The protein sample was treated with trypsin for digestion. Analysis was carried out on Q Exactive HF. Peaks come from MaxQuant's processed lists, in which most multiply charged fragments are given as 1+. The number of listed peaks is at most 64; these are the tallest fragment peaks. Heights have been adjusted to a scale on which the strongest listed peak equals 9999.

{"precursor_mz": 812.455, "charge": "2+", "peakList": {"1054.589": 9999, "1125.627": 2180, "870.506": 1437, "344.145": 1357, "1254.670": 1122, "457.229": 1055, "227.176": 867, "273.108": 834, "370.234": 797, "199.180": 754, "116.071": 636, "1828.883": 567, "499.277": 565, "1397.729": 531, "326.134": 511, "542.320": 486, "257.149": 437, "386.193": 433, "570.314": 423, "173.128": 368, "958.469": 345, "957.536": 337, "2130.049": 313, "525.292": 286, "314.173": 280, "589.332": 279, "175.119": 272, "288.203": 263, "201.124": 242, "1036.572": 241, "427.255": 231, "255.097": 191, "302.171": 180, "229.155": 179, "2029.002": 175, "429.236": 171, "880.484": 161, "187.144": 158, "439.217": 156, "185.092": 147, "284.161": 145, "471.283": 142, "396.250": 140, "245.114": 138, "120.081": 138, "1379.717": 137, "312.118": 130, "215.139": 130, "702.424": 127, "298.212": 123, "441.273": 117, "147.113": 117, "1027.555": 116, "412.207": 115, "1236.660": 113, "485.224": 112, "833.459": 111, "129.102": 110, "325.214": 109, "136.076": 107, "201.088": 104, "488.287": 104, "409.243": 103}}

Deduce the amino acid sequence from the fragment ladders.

With m/z 812.455 and charge 2+, the precursor has a neutral mass of 1622.895 Da.

y series | from C-terminus | start H2O + H+ (19.018):
y1 175.119: +156.101 = R
y2 288.203: +113.084 = L/I
y4 488.287: +200.084 = a gap that could be A + E
y5 589.332: +101.045 = T
y? 870.506: +281.174 = unidentified residues
y? 957.536: +87.030 = S
y? 1054.589: +97.053 = P
y? 1125.627: +71.038 = A
y? 1254.670: +129.043 = E
y? 1397.729: +143.059 = E(+14.02)
Between the last y ion and the whole peptide (MH+): 226.17 = maybe L/I + L/I

b-ion series, N-terminus onward, starting at 1.007 (a proton):
b2 227.176: +226.169 = maybe L/I + L/I
b3 370.234: +143.058 = E(+14.02)
b4 499.277: +129.043 = E
b5 570.314: +71.037 = A

Result: (226.169 Da)E[Methyl]EAPS(281.174 Da)T(200.084 Da)LR, incomplete where a mass is shown. L stands for leucine or isoleucine, which have the same mass.

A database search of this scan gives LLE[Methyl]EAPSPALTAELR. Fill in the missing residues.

226.169 Da is LL, whose residues add up to 226.168.
281.174 Da is PAL, whose residues add up to 281.174.
200.084 Da is AE, whose residues add up to 200.080.
Whole peptide: calculated 1622.888 Da, measured 1622.895.

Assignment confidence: highly likely, 90%
Fragment matches: {"1054.589": "y10+", "1125.627": "y11+", "870.506": "y8+", "344.145": "E[Methyl]EA internal", "1254.670": "y12+", "457.229": "LE[Methyl]EA internal", "227.176": "b2+", "273.108": "E[Methyl]E internal", "370.234": "b3+", "199.180": "a2+", "499.277": "b4+", "1397.729": "y13+", "326.134": "E[Methyl]EA-H2O internal", "542.320": "a5+", "257.149": "LE[Methyl] internal", "386.193": "LE[Methyl]E internal", "570.314": "b5+", "957.536": "y9+", "314.173": "AEL internal", "589.332": "y5+", "175.119": "y1+", "288.203": "y2+", "1036.572": "y10-H2O+", "255.097": "E[Methyl]E-H2O internal", "229.155": "LE[Methyl]-CO internal", "187.144": "LT-CO internal", "185.092": "PS internal", "471.283": "a4+", "245.114": "E[Methyl]E-CO internal", "1379.717": "y13-H2O+", "215.139": "LT internal", "1236.660": "y12-H2O+", "201.088": "EA internal", "488.287": "y4+"}